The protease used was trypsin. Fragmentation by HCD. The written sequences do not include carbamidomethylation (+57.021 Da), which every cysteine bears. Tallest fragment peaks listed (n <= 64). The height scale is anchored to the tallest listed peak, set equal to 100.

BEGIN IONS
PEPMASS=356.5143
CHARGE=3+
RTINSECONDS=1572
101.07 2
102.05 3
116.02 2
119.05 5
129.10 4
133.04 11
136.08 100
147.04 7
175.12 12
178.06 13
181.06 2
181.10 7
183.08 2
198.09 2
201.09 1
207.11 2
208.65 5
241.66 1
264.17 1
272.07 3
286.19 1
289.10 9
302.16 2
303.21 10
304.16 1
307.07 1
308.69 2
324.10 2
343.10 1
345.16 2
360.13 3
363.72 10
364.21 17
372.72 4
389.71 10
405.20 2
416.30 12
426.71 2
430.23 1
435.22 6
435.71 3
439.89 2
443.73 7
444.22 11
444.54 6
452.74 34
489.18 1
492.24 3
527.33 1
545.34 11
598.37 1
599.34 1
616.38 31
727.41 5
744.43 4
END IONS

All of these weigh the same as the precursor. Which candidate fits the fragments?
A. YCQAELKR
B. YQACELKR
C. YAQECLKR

Option A. Number of matched b and y ions: 11 for A, 6 for B and 5 for C.

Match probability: 99%
Matched peaks: [(101.07, "imm. Q"), (102.05, "imm. E"), (133.04, "imm. C(cam)"), (136.08, "imm. Y"), (175.12, "y1"), (183.08, "internal AE-H2O"), (201.09, "internal AE"), (208.65, "y3++"), (264.17, "y4-H2O++"), (286.19, "y2-NH3"), (289.10, "internal CQ"), (302.16, "y7+++"), (303.21, "y2"), (308.69, "y5++"), (324.10, "b2"), (360.13, "internal CQA"), (363.72, "y6-H2O++"), (364.21, "y6-NH3++"), (372.72, "y6++"), (416.30, "y3"), (443.73, "y7-H2O++"), (444.22, "y7-NH3++"), (452.74, "y7++"), (527.33, "y4-H2O"), (545.34, "y4"), (598.37, "y5-H2O"), (599.34, "y5-NH3"), (616.38, "y5"), (727.41, "y6-NH3"), (744.43, "y6")]